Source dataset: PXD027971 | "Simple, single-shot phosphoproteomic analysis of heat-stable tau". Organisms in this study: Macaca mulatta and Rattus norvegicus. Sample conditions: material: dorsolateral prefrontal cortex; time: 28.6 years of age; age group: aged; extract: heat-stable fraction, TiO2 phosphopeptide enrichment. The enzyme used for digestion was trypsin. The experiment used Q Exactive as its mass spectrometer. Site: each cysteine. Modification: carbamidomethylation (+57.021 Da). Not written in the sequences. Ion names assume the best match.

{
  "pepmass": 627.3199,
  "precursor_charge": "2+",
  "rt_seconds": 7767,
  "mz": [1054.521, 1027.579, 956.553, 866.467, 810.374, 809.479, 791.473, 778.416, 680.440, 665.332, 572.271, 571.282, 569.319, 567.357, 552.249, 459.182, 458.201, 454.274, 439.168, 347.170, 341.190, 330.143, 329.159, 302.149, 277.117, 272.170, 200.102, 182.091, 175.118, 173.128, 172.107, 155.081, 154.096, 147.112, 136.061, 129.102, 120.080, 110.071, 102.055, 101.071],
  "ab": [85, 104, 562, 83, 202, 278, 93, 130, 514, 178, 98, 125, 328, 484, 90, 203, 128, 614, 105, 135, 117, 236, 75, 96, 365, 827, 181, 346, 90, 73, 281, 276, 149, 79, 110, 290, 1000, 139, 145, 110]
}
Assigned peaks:
175.118 → y1 +R
272.170 → y2 +P
439.168 → y3 +S(+79.97)
552.249 → y4 +L
665.332 → y5 +I
778.416 → y6 +L
1054.521 → y8 +FE
200.102 → b2 +QA
347.170 → b3 +F
341.190 → y3-98
454.274 → y4-98
567.357 → y5-98
680.440 → y6-98
809.479 → y7-98
956.553 → y8-98
1027.579 → y9-98
182.091 → b2-18
329.159 → b3-18
330.143 → b3-17
458.201 → b4-18
459.182 → b4-17
571.282 → b5-18
572.271 → b5-17
101.071 → a1
172.107 → a2
277.117 → int. FE
102.055 → immonium E
120.080 → immonium F
Top candidate: QAFELILS(+79.97)PR (0.99)
Measured neutral mass: 1252.625 Da | Specificity: one end was not made by the enzyme